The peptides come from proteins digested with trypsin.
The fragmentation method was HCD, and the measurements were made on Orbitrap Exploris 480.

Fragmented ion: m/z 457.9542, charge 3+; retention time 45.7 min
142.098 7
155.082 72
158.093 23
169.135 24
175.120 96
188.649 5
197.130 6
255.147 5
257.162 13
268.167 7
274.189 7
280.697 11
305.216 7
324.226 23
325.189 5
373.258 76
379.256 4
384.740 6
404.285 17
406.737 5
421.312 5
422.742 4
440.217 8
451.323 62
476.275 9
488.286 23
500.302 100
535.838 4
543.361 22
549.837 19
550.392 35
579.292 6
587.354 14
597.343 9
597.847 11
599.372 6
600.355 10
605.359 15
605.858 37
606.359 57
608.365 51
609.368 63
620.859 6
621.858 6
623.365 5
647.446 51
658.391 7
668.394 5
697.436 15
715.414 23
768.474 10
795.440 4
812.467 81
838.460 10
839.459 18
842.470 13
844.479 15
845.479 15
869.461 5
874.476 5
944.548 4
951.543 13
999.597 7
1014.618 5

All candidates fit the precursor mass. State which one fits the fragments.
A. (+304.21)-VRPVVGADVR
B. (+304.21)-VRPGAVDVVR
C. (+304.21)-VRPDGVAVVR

Result: B, (+304.21)-VRPGAVDVVR.

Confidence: 0.99
Annotated peaks: {"175.120": "y(1)+", "274.189": "y(2)+", "373.258": "y(3)+", "488.286": "y(4)+", "587.354": "y(5)+", "658.391": "y(6)+", "715.414": "y(7)+", "812.467": "y(8)+", "406.737": "y(8)++", "404.285": "b(1)+", "280.697": "b(2)++", "999.597": "b(7)+", "500.302": "b(7)++", "549.837": "b(8)++", "599.372": "b(9)++", "158.093": "y(1)-NH3+", "257.162": "y(2)-NH3+", "795.440": "y(8)-NH3+", "951.543": "y(9)-NH3+", "476.275": "y(9)-NH3++", "543.361": "b(2)-NH3+", "697.436": "b(4)-NH3+", "768.474": "b(5)-NH3+", "384.740": "b(5)-NH3++", "155.082": "internal-PG", "325.189": "internal-PGAV", "440.217": "internal-PGAVD", "305.216": "whole tag"}